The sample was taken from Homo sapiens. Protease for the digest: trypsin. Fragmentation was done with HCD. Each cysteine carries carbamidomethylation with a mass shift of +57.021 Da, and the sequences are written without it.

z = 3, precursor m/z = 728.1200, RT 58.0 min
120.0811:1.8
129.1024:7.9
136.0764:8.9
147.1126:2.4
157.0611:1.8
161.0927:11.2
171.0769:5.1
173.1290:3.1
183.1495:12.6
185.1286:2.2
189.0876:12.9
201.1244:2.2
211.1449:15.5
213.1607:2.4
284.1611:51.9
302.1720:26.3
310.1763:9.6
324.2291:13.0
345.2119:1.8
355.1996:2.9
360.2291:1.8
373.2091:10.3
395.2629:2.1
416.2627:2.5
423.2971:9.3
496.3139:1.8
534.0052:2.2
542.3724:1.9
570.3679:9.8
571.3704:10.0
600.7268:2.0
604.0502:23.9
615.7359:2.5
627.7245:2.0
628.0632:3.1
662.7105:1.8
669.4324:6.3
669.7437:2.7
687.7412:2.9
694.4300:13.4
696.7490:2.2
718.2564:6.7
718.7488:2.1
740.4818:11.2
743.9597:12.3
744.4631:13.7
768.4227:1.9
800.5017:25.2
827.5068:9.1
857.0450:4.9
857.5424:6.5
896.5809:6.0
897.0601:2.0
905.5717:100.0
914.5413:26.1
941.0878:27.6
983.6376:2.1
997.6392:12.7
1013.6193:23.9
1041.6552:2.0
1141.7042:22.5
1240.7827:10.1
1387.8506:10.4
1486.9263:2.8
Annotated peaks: y3 +LQR = 416.2627, y6 +PKV = 740.4818, y7 +S = 827.5068, y8 +S = 914.5413, y9 +V = 1013.6193, y10 +K = 1141.7042, y11 +V = 1240.7827, y12 +F = 1387.8506, y12 2+ = 694.4300, y13 +V = 1486.9263, y13 2+ = 743.9597, y14 2+ +I = 800.5017, y15 2+ +I = 857.0450, y16 2+ +P = 905.5717, y17 2+ +A = 941.0878, y18 2+ +L = 997.6392, b2 +TS = 189.0876, b3 +L = 302.1720, b4 +A = 373.2091, y16-H2O 2+ = 896.5809, y16-NH3 2+ = 897.0601, b2-H2O = 171.0769, b3-H2O = 284.1611, b4-H2O = 355.1996, a2 = 161.0927, a4 = 345.2119, int SL-CO = 173.1290, int PI-CO = 183.1495, int LA = 185.1286, int SL = 201.1244, int PI = 211.1449, int IV = 213.1607, int PII = 324.2291, int IVF = 360.2291, int PIIV = 423.2971, int PIIVF = 570.3679, int PIIVFV = 669.4324, immonium F = 120.0811, y13 2+ M+1 = 744.4631, y15 2+ M+1 = 857.5424
Putative peptide: TSLAPIIVFVKVSSPKVLQR (prob. 99%)
Formula: C102H176N26O26
Monoisotopic mass: 2181.3249 Da
Precursor error: +6.1 ppm
Matched intensity: 84%
From protein: Voltage-dependent L-type calcium channel subunit beta-3 (CACNB3, P54284)
Protein positions: 283-302
Taxon: Homo sapiens